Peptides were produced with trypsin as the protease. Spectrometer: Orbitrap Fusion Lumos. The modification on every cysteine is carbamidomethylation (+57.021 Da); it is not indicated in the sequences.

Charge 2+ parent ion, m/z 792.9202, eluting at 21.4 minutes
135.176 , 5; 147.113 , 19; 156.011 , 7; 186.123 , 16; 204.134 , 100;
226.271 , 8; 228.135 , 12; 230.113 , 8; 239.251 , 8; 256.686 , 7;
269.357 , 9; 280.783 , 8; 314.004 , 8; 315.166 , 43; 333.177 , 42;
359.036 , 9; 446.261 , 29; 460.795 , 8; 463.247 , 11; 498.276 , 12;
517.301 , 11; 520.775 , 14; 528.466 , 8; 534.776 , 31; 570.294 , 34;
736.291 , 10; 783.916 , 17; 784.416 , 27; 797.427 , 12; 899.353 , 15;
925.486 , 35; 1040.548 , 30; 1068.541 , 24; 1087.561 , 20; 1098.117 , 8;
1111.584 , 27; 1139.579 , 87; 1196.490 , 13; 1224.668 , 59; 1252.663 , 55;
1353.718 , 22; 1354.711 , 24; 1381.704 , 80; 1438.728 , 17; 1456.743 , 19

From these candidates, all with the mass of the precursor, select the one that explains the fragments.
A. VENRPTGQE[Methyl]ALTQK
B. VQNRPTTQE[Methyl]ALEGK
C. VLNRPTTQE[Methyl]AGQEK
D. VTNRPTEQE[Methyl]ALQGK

Candidate B: VQNRPTTQE[Methyl]ALEGK. b and y ions matched in the spectrum: 2 for A, 18 for B, 2 for C and 5 for D.

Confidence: 90%
Assigned peaks:
ion	m/z
y2	204.134
b10	1139.579
b12	1381.704
a11	1224.668
b11	1252.663
y3-H2O	315.166
y3	333.177
b8	925.486
b10²⁺	570.294
b9²⁺	534.776
a9	1040.548
y4	446.261
precursor-H2O²⁺ 13C	784.416
a10	1111.584
b9	1068.541
a12 13C	1354.711
a12	1353.718
y10	1087.561
y1	147.113
b13	1438.728
precursor-H2O²⁺	783.916
y2-H2O	186.123
b7	797.427
b2	228.135
b4	498.276
b8²⁺	463.247
y5	517.301
TQ internal	230.113